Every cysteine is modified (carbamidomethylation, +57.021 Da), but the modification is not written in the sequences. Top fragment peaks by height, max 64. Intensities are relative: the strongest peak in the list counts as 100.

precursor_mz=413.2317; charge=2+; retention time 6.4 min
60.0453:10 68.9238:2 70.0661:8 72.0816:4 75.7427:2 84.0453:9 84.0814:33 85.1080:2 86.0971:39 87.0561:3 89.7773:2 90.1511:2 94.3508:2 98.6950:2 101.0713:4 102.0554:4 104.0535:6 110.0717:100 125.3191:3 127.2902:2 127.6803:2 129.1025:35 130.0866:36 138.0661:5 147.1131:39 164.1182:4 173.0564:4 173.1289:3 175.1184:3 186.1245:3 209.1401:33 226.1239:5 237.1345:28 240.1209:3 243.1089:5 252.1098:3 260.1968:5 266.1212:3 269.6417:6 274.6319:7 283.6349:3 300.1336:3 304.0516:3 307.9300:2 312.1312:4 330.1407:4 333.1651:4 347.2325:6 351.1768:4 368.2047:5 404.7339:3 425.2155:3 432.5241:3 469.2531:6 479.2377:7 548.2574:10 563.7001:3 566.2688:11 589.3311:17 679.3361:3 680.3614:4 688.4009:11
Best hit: HVNQSLK
Match probability: 99%
Calculated monoisotopic mass: 824.4505 Da
Error: -1.9 ppm
Matched intensity: 80%
Bond coverage: 6 of 6
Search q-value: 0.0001
Peak assignments: H immonium at 110.0717, L/I immonium at 86.0971, y1 at 147.1131, y1-NH3 at 130.0866, y1-H2O at 129.1025, a2 at 209.1401, K-NH3 immonium at 84.0814, b2 at 237.1345, y5 at 589.3311, y6 at 688.4009, b5 at 566.2688, b5-H2O at 548.2574, S immonium at 60.0453, Q-NH3 immonium at 84.0453, b5-H2O(2+) at 274.6319, b4 at 479.2377, y3 at 347.2325, y2 at 260.1968, int(NQ) at 243.1089, int(NQS) at 330.1407, b3 at 351.1768, V immonium at 72.0816, b3-H2O at 333.1651, Q immonium at 101.0713, int(NQS-H2O) at 312.1312, b4(2+) at 240.1209, b5(2+) at 283.6349, N immonium at 87.0561

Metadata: Digestion of the proteins employed trypsin. Fragment ions were generated by HCD.